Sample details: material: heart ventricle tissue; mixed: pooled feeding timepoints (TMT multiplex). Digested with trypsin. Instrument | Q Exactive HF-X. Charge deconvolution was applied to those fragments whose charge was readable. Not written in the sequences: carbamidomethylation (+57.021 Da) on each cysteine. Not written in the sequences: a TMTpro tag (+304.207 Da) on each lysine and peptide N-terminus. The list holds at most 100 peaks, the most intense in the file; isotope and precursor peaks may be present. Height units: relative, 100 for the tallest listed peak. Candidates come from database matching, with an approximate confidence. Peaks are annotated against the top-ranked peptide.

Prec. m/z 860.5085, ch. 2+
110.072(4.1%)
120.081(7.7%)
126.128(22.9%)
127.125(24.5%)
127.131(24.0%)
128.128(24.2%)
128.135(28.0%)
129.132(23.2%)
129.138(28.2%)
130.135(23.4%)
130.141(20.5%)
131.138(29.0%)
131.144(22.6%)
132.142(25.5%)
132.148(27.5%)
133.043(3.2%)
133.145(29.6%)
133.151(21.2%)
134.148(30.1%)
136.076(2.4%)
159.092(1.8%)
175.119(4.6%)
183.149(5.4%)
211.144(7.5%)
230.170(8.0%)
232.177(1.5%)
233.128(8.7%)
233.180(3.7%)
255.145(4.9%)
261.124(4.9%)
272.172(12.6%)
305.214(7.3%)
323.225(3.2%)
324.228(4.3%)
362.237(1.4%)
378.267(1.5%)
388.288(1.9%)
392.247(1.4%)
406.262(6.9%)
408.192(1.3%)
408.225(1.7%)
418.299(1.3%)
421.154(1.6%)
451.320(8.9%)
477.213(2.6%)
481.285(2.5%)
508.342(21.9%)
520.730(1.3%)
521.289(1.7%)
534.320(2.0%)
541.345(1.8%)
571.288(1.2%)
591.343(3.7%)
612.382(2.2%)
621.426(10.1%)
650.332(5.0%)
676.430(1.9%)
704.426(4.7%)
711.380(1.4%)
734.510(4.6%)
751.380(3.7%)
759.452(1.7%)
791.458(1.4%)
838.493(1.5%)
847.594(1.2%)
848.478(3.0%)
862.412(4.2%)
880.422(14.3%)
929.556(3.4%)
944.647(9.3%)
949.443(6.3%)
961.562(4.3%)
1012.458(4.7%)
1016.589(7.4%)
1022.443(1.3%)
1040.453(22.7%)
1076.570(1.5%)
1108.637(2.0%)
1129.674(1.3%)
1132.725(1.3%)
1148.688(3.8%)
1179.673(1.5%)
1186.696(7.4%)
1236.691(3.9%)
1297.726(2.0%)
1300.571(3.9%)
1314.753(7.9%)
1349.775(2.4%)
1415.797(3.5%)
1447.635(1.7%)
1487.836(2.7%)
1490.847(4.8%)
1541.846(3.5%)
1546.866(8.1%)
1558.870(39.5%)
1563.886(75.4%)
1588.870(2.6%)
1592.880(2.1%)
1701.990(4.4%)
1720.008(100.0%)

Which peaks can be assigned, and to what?
ion	m/z
F immonium	120.08
reporter ion	126.13
reporter ion	127.13
reporter ion	127.13
reporter ion	128.13
reporter ion	128.14
reporter ion	129.13
reporter ion	129.14
reporter ion	130.14
reporter ion	130.14
reporter ion	131.14
reporter ion	131.14
reporter ion	132.14
reporter ion	132.15
reporter ion	133.15
reporter ion	133.15
reporter ion	134.15
y1	175.12
y2-NH3	255.15
y2	272.17
intact tag	305.21
a1	378.27
b1	406.26
b2	534.32
y5	541.35
b3	591.34
y6	612.38
a4	676.43
b4	704.43
y7	759.45
b5	791.46
b6	848.48
y9	929.56
b7	961.56
y10	1016.59
b8	1108.64
y11	1129.67
b9	1179.67
y12	1186.70
b10	1236.69
y13-NH3	1297.73
y13	1314.75
b11	1349.78
p	1720.01

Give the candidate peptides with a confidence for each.
  TQGISGLFAGIVPR: almost certain, 99%